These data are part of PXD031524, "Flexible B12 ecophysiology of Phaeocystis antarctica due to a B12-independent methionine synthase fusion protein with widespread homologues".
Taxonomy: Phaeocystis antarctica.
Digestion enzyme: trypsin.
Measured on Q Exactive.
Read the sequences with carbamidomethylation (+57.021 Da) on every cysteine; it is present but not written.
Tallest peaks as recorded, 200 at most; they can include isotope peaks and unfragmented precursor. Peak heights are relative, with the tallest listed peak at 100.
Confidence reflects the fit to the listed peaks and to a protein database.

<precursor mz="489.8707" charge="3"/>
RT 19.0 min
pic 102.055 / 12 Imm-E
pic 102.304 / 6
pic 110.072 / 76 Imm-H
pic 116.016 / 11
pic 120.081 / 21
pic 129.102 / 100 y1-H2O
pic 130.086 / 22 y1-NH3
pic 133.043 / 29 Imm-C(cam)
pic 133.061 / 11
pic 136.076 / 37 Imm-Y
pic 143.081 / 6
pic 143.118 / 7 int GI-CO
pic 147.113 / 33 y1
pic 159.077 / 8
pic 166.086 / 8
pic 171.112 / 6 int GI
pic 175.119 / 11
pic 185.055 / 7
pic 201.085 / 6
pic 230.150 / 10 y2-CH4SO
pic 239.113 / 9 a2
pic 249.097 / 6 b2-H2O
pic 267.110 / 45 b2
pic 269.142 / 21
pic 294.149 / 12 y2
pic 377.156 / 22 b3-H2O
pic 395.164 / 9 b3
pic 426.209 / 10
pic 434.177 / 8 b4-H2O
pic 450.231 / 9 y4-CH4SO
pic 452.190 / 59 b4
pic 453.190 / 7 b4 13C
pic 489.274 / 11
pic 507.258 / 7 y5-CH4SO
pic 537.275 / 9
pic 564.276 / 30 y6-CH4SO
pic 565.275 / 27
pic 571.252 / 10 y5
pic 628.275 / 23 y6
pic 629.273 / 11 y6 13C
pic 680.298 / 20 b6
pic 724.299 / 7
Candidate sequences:
1) HEQGIDCGGGYM(+15.99)K (confident)
Chemical formula: C59H90N18O22S2
Monoisotopic mass: 1466.5918 Da
Error: -1.1 ppm
Backbone bonds with an ion: 8 of 12
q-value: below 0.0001
Protein's organism: Phaeocystis antarctica
Order not shown by the fragments: H1-E2, I5-D6, G9-Y11